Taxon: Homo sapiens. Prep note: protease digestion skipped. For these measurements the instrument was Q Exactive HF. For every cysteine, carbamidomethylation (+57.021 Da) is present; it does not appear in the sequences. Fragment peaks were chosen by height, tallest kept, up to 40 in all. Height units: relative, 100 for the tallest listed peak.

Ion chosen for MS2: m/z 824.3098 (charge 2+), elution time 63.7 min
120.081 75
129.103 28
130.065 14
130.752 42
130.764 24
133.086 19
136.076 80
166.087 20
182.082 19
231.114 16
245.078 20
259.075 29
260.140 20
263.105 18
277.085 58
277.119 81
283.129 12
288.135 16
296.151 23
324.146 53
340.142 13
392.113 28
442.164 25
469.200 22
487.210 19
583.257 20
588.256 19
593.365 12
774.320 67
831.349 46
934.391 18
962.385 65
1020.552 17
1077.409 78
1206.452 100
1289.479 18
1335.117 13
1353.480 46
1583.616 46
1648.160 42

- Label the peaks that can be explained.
  y1 +F 166.087
y3 +M[Oxidation]E 442.164
b2 +HW 324.146
b3 +Y 487.210
b4 +T 588.256
b6 +GE 774.320
b7 +G 831.349
b8 +M 962.385
b9 +D 1077.409
b10 +E 1206.452
b11 +M[Oxidation] 1353.480
y2-H2O 277.119
b3-H2O 469.200
a2 296.151
a8 934.391
int DE 245.078
int EM[Oxidation]-H2O 259.075
int EM[Oxidation] 277.085
int DEM[Oxidation] 392.113
immonium F 120.081
immonium Y 136.076

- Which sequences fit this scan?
  HWYTGEGMDEM[Oxidation]EF
Confidence: very high
Next best: none in contention

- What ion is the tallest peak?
  The ion b10 gives the peak at m/z 1206.452; it corresponds to the first 10 residues (HWYTGEGMDE), charge 1+.